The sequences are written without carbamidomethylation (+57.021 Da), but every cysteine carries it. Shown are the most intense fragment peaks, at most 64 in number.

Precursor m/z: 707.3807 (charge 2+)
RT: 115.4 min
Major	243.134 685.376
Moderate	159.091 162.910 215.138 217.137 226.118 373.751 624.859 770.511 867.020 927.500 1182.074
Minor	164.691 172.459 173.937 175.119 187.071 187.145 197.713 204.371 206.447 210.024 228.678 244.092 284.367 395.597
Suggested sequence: LEIMLEPQVWR
Chance of being right: 0.90
Mass error: -1.2 ppm | Backbone bonds with an ion: 4 of 10 | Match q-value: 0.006 | Measured neutral mass: 1412.747 Da | Stretches of unproven order: L1-E2, I3-M4, L5-E6, P7-W10
Interpreted peaks: 159.091 is Imm-W, 175.119 is y1, 215.138 is a2, 226.118 is int. PQ, 243.134 is b2, 685.376 is y5, 927.500 is y7

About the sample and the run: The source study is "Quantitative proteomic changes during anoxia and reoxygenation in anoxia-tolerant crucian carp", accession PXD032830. Tissue lysis, acetone precipitation, reduction and alkylation, trypsin digestion, ZipTip C18 cleanup; nano-LC on a 50 cm PepMap C18 column with a Q Exactive, data-dependent top-10 HCD, label-free quantification. The sample: organism: Carassius carassius. Protease: trypsin. Spectrometer: Q Exactive.